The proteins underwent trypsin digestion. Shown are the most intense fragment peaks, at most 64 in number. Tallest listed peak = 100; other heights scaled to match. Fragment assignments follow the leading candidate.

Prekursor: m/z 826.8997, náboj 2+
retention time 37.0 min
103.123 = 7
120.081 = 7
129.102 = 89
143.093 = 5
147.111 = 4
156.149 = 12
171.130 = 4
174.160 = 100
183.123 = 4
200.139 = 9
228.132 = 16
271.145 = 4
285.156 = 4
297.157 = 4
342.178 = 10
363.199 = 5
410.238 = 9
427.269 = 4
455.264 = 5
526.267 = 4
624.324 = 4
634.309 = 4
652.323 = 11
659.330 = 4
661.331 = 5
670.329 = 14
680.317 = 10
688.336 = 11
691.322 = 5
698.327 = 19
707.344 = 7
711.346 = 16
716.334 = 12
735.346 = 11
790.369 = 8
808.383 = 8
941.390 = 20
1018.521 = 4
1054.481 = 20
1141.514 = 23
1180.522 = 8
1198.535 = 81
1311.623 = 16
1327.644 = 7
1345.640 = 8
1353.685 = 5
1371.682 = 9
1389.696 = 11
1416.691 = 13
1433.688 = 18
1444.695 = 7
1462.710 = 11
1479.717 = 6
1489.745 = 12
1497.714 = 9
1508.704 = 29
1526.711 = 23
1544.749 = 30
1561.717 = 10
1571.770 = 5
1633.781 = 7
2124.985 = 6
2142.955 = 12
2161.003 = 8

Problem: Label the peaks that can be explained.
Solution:
y3+ +STR 363.199
y4+ +Y 526.267
y6+ +NA 711.346
y8+ +DD 941.390
y9+ +L 1054.481
y10+ +S 1141.514
y11+ +G 1198.535
y12+ +L 1311.623
b3+ +GGI 228.132
b4+ +N 342.178
b5+ +L 455.264
y11-H2O+ 1180.522
a3+ 200.139
a5+ 427.269
int GIN 285.156

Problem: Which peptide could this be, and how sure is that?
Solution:
- GGINLGSLDDNAYSTR 99%

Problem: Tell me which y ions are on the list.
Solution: y3, y4, y6, y8, y9, y10, y11 and y12.

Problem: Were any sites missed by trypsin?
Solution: Count: 0.

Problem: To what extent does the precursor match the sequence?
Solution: The theoretical m/z is 826.8974, which gives an error of +2.8 ppm.

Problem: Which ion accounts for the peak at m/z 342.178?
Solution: The peak at m/z 342.178 is b4+: the first 4 residues (GGIN), charge 1+.